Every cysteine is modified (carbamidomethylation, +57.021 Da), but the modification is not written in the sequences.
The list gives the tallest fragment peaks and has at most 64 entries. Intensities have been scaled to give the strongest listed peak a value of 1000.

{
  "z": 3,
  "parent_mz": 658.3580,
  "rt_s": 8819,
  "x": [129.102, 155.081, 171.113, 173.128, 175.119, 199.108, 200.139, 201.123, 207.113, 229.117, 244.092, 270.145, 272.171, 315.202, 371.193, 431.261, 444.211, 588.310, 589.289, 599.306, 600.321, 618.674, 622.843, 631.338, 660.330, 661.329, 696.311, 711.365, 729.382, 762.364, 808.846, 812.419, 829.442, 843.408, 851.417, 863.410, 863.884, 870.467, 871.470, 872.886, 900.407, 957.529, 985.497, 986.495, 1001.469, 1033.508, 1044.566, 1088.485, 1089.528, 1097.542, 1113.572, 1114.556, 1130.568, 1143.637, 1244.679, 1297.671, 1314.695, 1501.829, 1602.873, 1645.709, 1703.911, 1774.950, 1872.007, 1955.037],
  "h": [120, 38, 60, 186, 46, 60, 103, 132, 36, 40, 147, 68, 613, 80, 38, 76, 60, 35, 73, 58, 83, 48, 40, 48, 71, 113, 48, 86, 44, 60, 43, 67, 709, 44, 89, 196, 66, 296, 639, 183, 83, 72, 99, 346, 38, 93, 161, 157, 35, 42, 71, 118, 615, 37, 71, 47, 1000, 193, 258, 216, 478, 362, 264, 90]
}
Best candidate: TPATTGTVTVSKPTASSAPAK
Chance of being right: 0.99
Other possibilities: none close
Calculated mass: 1972.0477 Da
Intensity explained: 36%
Backbone bonds with an ion: 12 of 20
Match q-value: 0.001
Protein: Collagen-binding protein (APY09_03360, A0A0V8RZP8)
Residues: 517-537
Organism: Schaalia odontolytica
Order not shown by the fragments: G6-V8, P13-T14, A15-A18, P19-K21
Identified fragments: 129.102 is y1-18, 171.113 is a2, 199.108 is b2, 200.139 is y2-18, 201.123 is y2-17, 270.145 is b3, 315.202 is y3, 371.193 is b4, 444.211 is internal PTASS, 622.843 is y13^2+, 631.338 is y7, 711.365 is b8-18, 729.382 is b8, 812.419 is b9-18, 829.442 is y9, 957.529 is y10, 1044.566 is y11, 1143.637 is y12, 1244.679 is y13, 1501.829 is y16, 1602.873 is y17, 1703.911 is y18, 1774.950 is y19, 1872.007 is y20

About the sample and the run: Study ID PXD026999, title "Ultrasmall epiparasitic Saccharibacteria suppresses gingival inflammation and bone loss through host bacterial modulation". Sample from Schaalia odontolytica. Cleaved with trypsin. Acquisition was done on Orbitrap Fusion.